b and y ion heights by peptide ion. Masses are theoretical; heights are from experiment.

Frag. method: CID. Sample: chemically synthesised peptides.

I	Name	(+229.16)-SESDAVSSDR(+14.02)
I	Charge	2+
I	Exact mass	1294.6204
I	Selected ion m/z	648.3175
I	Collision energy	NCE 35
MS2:
189.135 : 16 y_1;
289.151 : 5 y_5(2+);
304.162 : 1 y_2;
317.202 : 12 b_1;
382.183 : 1 y_7(2+);
391.194 : 3 y_3;
446.245 : 30 b_2;
478.226 : 10 y_4;
490.220 : 1 y_9(2+);
533.277 : 16 b_3;
577.294 : 12 y_5;
719.341 : 28 b_5;
763.358 : 5 y_7;
818.409 : 43 b_6;
850.390 : 26 y_8;
905.441 : 13 b_7;
979.433 : 10 y_9;
992.473 : 5 b_8;
1107.500 : 100 b_9
$$$$

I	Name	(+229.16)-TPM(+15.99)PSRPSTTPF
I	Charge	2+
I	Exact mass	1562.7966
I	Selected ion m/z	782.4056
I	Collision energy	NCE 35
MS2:
263.139 : 15 y_2;
331.218 : 67 b_1;
364.187 : 3 y_3;
428.271 : 1 b_2;
458.250 : 6 b_6(2+);
495.256 : 2 y_9(2+);
550.292 : 1 b_8(2+);
568.774 : 2 y_10(2+);
575.306 : 10 b_3;
600.816 : 6 b_9(2+);
617.300 : 33 y_11(2+);
649.319 : 18 y_6;
651.340 : 33 b_10(2+);
672.359 : 2 b_4;
699.866 : 22 b_11(2+);
759.391 : 8 b_5;
805.420 : 6 y_7;
915.492 : 9 b_6;
989.505 : 40 y_9;
1136.541 : 5 y_10;
1200.624 : 1 b_9;
1233.593 : 100 y_11;
1301.672 : 8 b_10
$$$$

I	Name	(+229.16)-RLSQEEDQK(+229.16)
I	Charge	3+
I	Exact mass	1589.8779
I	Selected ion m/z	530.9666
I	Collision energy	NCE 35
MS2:
193.639 : 2 b_1(2+);
252.671 : 2 y_2(2+);
293.697 : 2 b_3(2+);
310.184 : 3 y_3(2+);
357.727 : 7 b_4(2+);
376.276 : 33 y_1;
386.271 : 6 b_1;
422.248 : 45 b_5(2+);
439.227 : 2 y_5(2+);
486.769 : 58 b_6(2+);
499.355 : 100 b_2;
503.256 : 21 y_6(2+);
504.334 : 93 y_2;
544.283 : 81 b_7(2+);
546.772 : 2 y_7(2+);
586.387 : 4 b_3;
603.314 : 4 y_8(2+);
608.312 : 11 b_8(2+);
619.361 : 24 y_3;
714.446 : 3 b_4;
748.404 : 11 y_4;
843.489 : 2 b_5;
877.446 : 2 y_5;
972.531 : 1 b_6;
1087.558 : 4 b_7
$$$$

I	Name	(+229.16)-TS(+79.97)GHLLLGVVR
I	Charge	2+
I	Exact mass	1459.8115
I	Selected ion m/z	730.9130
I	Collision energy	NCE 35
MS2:
272.184 : 1 y_5(2+);
274.187 : 4 y_2;
331.218 : 14 b_1;
373.256 : 4 y_3;
403.194 : 2 b_5(2+);
430.277 : 27 y_4;
453.798 : 5 y_8(2+);
459.736 : 5 b_6(2+);
482.309 : 4 y_9(2+);
498.216 : 16 b_2;
516.278 : 3 b_7(2+);
543.361 : 30 y_5;
544.789 : 20 b_8(2+);
555.238 : 3 b_3;
565.808 : 2 y_10(2+);
594.323 : 13 b_9(2+);
643.857 : 11 b_10(2+);
656.445 : 33 y_6;
692.297 : 38 b_4;
769.529 : 26 y_7;
805.381 : 18 b_5;
906.588 : 18 y_8;
918.465 : 16 b_6;
963.610 : 100 y_9;
1031.549 : 20 b_7;
1088.570 : 3 b_8;
1130.608 : 5 y_10;
1187.639 : 12 b_9;
1286.707 : 16 b_10
$$$$

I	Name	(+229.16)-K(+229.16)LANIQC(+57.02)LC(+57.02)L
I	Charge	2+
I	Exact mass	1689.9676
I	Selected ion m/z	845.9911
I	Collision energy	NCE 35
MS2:
292.133 : 8 y_2;
405.217 : 2 y_3;
499.842 : 8 b_5(2+);
563.871 : 38 b_6(2+);
565.247 : 6 y_4;
587.428 : 12 b_1;
643.886 : 61 b_7(2+);
693.306 : 4 y_5;
700.512 : 93 b_2;
771.549 : 16 b_3;
780.444 : 100 b_9(2+);
806.390 : 2 y_6;
885.592 : 15 b_4;
991.470 : 1 y_8;
998.676 : 26 b_5;
1104.554 : 2 y_9;
1126.735 : 30 b_6;
1286.766 : 7 b_7;
1399.850 : 11 b_8
$$$$

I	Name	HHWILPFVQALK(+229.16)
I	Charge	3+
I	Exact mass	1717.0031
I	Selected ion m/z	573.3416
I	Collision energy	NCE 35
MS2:
245.184 : 3 y_2(2+);
275.125 : 3 b_2;
344.731 : 8 y_4(2+);
376.276 : 47 y_1;
392.716 : 2 b_6(2+);
394.266 : 2 y_5(2+);
461.204 : 4 b_3;
466.250 : 7 b_7(2+);
489.360 : 43 y_2;
516.326 : 33 y_7(2+);
560.397 : 27 y_3;
579.814 : 7 b_9(2+);
615.333 : 100 b_10(2+);
629.410 : 2 y_9(2+);
671.875 : 58 b_11(2+);
687.373 : 14 b_5;
688.456 : 19 y_4;
722.450 : 3 y_10(2+);
787.524 : 2 y_5;
931.494 : 3 b_7;
1030.562 : 5 b_8;
1031.645 : 3 y_7
$$$$

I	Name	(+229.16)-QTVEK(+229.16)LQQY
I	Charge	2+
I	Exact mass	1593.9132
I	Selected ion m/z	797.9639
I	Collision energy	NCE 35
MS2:
310.140 : 1 y_2;
358.229 : 12 b_1;
459.276 : 8 b_2;
522.826 : 19 b_5(2+);
558.345 : 7 b_3;
579.368 : 21 b_6(2+);
643.398 : 74 b_7(2+);
687.387 : 19 b_4;
707.427 : 100 b_8(2+);
908.540 : 20 y_5;
1037.583 : 16 y_6;
1044.645 : 7 b_5;
1136.651 : 10 y_7;
1157.729 : 9 b_6;
1237.699 : 20 y_8;
1285.788 : 5 b_7
$$$$

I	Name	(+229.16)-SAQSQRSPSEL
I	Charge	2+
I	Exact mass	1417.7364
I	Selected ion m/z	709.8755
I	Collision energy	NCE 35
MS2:
317.202 : 3 b_1;
348.177 : 1 y_3;
388.239 : 4 b_2;
444.248 : 11 b_6(2+);
445.229 : 5 y_4;
452.230 : 1 y_8(2+);
487.764 : 5 b_7(2+);
516.298 : 6 b_3;
532.261 : 3 y_5;
536.291 : 3 b_8(2+);
551.778 : 2 y_10(2+);
579.807 : 6 b_9(2+);
603.330 : 7 b_4;
644.328 : 49 b_10(2+);
688.362 : 100 y_6;
731.389 : 5 b_5;
816.421 : 2 y_7;
887.490 : 4 b_6;
903.453 : 5 y_8;
974.522 : 4 b_7;
1031.512 : 4 y_9;
1102.549 : 5 y_10
$$$$

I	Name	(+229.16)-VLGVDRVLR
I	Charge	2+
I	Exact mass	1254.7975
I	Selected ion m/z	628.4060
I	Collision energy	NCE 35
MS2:
288.203 : 2 y_2;
329.239 : 12 b_1;
387.271 : 15 y_3;
435.274 : 4 b_6(2+);
442.323 : 8 b_2;
464.290 : 2 y_8(2+);
484.808 : 5 b_7(2+);
499.344 : 6 b_3;
541.350 : 30 b_8(2+);
543.373 : 47 y_4;
598.413 : 100 b_4;
658.399 : 3 y_5;
713.440 : 76 b_5;
814.489 : 3 y_7;
869.541 : 2 b_6;
927.573 : 4 y_8;
968.609 : 1 b_7;
1081.693 : 19 b_8
$$$$

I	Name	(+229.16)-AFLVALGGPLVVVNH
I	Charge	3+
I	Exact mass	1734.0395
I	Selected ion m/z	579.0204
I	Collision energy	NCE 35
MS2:
234.632 : 6 y_4(2+);
270.120 : 4 y_2;
284.166 : 2 y_5(2+);
301.207 : 5 b_1;
340.708 : 2 y_6(2+);
369.188 : 8 y_3;
389.235 : 19 y_7(2+);
417.745 : 10 y_8(2+);
446.256 : 8 y_9(2+);
448.276 : 8 b_2;
468.257 : 24 y_4;
502.798 : 11 y_10(2+);
538.317 : 14 y_11(2+);
561.360 : 100 b_3;
567.325 : 38 y_5;
587.851 : 3 y_12(2+);
644.393 : 7 y_13(2+);
660.428 : 16 b_4;
680.409 : 6 y_6;
717.927 : 12 y_14(2+);
731.465 : 35 b_5;
777.462 : 18 y_7;
834.483 : 14 y_8;
844.549 : 6 b_6;
891.505 : 25 y_9;
901.571 : 3 b_7;
958.592 : 12 b_8
$$$$

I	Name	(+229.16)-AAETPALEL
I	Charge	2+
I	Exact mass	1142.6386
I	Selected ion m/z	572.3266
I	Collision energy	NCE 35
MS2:
261.145 : 26 y_2;
374.229 : 11 y_3;
501.287 : 3 b_3;
542.318 : 24 y_5;
770.425 : 24 b_6;
772.409 : 5 y_7;
883.509 : 100 b_7;
1012.551 : 26 b_8
$$$$

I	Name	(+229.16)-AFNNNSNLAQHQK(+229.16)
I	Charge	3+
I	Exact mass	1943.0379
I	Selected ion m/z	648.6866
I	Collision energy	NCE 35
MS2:
301.207 : 9 b_1;
321.200 : 37 y_3(2+);
376.276 : 90 y_1;
385.230 : 3 y_4(2+);
420.748 : 14 y_5(2+);
448.276 : 15 b_2;
477.290 : 14 y_6(2+);
504.334 : 100 y_2;
534.312 : 10 y_7(2+);
562.319 : 15 b_3;
577.828 : 5 y_8(2+);
634.849 : 5 y_9(2+);
641.393 : 62 y_3;
676.362 : 15 b_4;
691.871 : 3 y_10(2+);
720.863 : 30 b_11(2+);
748.892 : 4 y_11(2+);
769.452 : 32 y_4;
784.892 : 43 b_12(2+);
790.405 : 13 b_5;
822.426 : 23 y_12(2+);
840.489 : 37 y_5;
877.437 : 14 b_6;
953.573 : 7 y_6;
991.479 : 33 b_7;
1067.616 : 3 y_7;
1104.564 : 17 b_8;
1175.601 : 23 b_9;
1303.659 : 24 b_10
$$$$

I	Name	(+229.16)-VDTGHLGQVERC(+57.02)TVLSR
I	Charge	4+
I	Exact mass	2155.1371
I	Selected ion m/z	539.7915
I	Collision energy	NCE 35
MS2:
329.239 : 1 b_1;
375.235 : 4 y_3;
426.742 : 16 b_6(2+);
444.266 : 60 b_2;
455.253 : 7 b_7(2+);
473.258 : 3 y_12(3+);
474.595 : 6 b_11(3+);
510.766 : 4 y_8(2+);
519.282 : 66 b_8(2+);
527.938 : 4 b_12(3+);
545.313 : 3 b_3;
560.301 : 7 y_9(2+);
561.621 : 4 b_13(3+);
568.817 : 1 b_9(2+);
575.351 : 1 y_5;
594.644 : 4 b_14(3+);
602.335 : 40 b_4;
624.330 : 10 y_10(2+);
632.338 : 3 b_15(3+);
633.338 : 3 b_10(2+);
652.841 : 100 y_11(2+);
661.349 : 3 b_16(3+);
709.383 : 56 y_12(2+);
735.382 : 1 y_6;
739.394 : 9 b_5;
777.912 : 3 y_13(2+)
$$$$

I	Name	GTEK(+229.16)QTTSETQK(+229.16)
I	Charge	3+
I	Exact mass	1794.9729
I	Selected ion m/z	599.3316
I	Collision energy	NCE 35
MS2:
303.195 : 11 y_3(2+);
367.716 : 3 y_4(2+);
376.276 : 78 y_1;
387.221 : 6 b_5(2+);
411.232 : 6 y_5(2+);
437.745 : 31 b_6(2+);
461.756 : 22 y_6(2+);
488.269 : 25 b_7(2+);
504.334 : 100 y_2;
512.280 : 14 y_7(2+);
531.785 : 17 b_8(2+);
576.309 : 50 y_8(2+);
605.382 : 72 y_3;
645.377 : 19 b_4;
646.830 : 61 b_10(2+);
710.859 : 28 b_11(2+);
734.425 : 28 y_4;
754.938 : 6 y_9(2+);
773.435 : 14 b_5;
821.457 : 44 y_5;
874.483 : 14 b_6;
922.504 : 25 y_6;
975.531 : 8 b_7;
1023.552 : 6 y_7;
1062.563 : 3 b_8
$$$$